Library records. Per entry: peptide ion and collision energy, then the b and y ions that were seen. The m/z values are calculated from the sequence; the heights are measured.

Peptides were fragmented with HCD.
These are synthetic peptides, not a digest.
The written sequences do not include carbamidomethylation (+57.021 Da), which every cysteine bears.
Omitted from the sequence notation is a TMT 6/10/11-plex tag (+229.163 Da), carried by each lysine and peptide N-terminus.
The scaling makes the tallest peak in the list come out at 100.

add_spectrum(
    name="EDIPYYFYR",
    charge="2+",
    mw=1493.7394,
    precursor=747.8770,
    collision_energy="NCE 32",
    peak_mz=[474.240,1021.514,908.430,587.324,847.440,175.119,1010.503,1136.541,1157.572,359.213,684.377,1320.635,338.182,485.251,648.314,811.377],
    height=[100,70,48,46,39,31,30,17,17,14,9,8,5,4,3,3],
    ann=["b2+","y7+","y6+","b3+","b5+","y1+","b6+","y8+","b7+","b1+","b4+","b8+","y2+","y3+","y4+","y5+"]
)

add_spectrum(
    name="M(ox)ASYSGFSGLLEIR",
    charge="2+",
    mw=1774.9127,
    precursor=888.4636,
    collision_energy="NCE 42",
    peak_mz=[288.203,175.119,700.435,991.557,1399.722,377.206,1078.589,1241.652,787.467,1328.684,842.392,530.330,535.275,934.536,643.414,448.243,698.338,989.460],
    height=[100,80,15,14,13,12,12,11,10,10,7,6,5,5,4,3,3,2],
    ann=["y2+","y1+","y6+","y9+","y13+","b1+","y10+","y11+","y7+","y12+","b6+","y4+","b3+","y8+","y5+","b2+","b4+","b7+"]
)

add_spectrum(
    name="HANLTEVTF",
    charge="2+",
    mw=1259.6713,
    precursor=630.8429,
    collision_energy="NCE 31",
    peak_mz=[895.484,448.245,267.134,994.552,665.393,552.309,333.200,766.441,383.724,166.086,548.303,438.266,497.780,367.229,366.202,1095.600],
    height=[100,64,35,34,27,22,21,21,19,16,10,8,8,7,5,2],
    ann=["b6+","b6++","y2+","b7+","b4+","b3+","b4++","b5+","b5++","y1+","b8++","b2+","b7++","b1+","y3+","b8+"]
)

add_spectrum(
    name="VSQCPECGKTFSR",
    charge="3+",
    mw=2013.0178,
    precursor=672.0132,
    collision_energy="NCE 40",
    peak_mz=[930.455,175.119,544.329,704.360,329.239,843.401,1310.672,416.271,655.840,542.792,920.460,735.855,1084.577,510.267,262.151,409.219,1470.703,924.546,1685.794,462.777,799.884,801.413,1213.620,752.886,1090.486,1147.507,876.944,607.313,803.410],
    height=[100,88,84,82,66,61,54,44,39,31,29,28,22,19,15,14,13,12,12,11,11,11,10,9,7,7,5,4,4],
    ann=["b6+","y1+","b3+","b4+","b1+","y12++","y9+","b2+","y9++","y7++","b12++","y10++","y7+","y4+","y2+","y3+","y10+","y6+","y12+","y6++","y11++","b5+","y8+","b9++","b7+","b8+","b11++","y8++","b10++"]
)

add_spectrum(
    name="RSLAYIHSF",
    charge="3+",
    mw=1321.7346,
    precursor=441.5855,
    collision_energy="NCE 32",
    peak_mz=[467.290,410.748,820.488,166.086,253.118,933.572,535.819,329.216,657.424,390.177,579.335,193.639,237.155],
    height=[100,68,36,20,16,16,11,6,6,4,3,2,1],
    ann=["b6++","b5++","b5+","y1+","y2+","b6+","b7++","b4++","b4+","y3+","b8++","b1++","b2++"]
)

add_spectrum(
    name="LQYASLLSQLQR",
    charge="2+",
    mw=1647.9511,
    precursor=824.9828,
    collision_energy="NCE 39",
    peak_mz=[343.254,175.119,471.313,792.445,905.529,1306.711,1178.653,1015.589,634.376,1018.613,705.413,944.552,631.352,544.320,744.436,416.262,1105.646,303.178,1233.704,857.520,1346.788],
    height=[100,88,82,61,58,55,52,45,36,36,30,30,24,18,18,15,15,12,9,6,6],
    ann=["b1+","y1+","b2+","b5+","b6+","y11+","y10+","y9+","b3+","b7+","b4+","y8+","y5+","y4+","y6+","y3+","b8+","y2+","b9+","y7+","b10+"]
)